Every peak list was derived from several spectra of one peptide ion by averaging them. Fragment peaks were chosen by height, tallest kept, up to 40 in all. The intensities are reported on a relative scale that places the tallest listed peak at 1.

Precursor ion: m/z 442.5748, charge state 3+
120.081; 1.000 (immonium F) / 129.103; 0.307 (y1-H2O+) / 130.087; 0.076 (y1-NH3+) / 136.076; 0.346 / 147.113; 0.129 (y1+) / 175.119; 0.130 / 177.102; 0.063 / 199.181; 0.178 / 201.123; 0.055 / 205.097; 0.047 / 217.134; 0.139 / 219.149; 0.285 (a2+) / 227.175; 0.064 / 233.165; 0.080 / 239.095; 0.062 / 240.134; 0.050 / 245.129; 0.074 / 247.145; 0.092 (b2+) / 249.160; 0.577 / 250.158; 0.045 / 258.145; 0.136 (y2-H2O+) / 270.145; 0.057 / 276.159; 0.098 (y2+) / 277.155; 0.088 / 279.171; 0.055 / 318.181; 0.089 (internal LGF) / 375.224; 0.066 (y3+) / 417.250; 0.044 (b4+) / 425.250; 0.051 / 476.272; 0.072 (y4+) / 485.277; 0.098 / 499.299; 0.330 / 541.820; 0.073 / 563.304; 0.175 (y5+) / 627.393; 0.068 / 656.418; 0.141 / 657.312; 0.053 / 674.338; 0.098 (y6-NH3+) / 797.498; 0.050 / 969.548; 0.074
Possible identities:
1. FVLGFAQSTVEK - confident
PTMs: none
Share of listed intensity explained: 47%
From protein: Glycerol dehydrogenase (gldA, P0A9S5)

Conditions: organism=Escherichia coli. Tandem mass spectra were obtained by HCD.